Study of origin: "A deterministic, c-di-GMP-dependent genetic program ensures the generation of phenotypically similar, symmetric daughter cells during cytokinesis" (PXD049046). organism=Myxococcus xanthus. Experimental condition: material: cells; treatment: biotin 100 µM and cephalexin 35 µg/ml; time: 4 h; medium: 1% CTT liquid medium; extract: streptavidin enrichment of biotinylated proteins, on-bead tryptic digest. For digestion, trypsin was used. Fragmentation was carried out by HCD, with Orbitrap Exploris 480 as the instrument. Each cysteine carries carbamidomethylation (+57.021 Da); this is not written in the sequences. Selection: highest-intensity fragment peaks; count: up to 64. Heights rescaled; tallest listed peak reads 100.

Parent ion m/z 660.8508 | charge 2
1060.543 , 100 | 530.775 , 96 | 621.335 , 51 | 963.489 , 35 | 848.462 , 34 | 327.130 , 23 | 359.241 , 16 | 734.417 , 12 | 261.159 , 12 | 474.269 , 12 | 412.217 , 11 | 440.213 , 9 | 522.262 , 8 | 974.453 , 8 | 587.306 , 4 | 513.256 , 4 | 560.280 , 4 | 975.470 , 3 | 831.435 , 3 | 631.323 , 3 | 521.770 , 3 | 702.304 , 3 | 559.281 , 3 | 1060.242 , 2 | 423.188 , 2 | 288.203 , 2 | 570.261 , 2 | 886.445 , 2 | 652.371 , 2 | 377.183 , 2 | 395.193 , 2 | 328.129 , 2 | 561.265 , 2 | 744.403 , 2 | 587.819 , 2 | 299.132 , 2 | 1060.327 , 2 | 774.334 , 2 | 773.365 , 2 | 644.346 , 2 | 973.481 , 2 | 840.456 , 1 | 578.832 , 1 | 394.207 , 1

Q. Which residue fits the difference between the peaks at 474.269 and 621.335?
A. The peaks are 147.066 apart, matching phenylalanine (F) with residue mass 147.068.

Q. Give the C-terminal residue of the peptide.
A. Arginine (R)

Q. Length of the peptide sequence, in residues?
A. A total of 11 residues.

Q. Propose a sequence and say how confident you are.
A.
1. FLPDNIFDAIR, 99%

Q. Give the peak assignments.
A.
1060.543  y9
530.775  y9(2+)
621.335  y5
963.489  y8
848.462  y7
327.130  int(PDN)
359.241  y3
734.417  y6
261.159  b2
474.269  y4
440.213  int(LPDN)
522.262  y9-NH3(2+)
831.435  y7-NH3
521.770  y9-H2O(2+)
702.304  int(PDNIFD)
288.203  y2
570.261  b5-NH3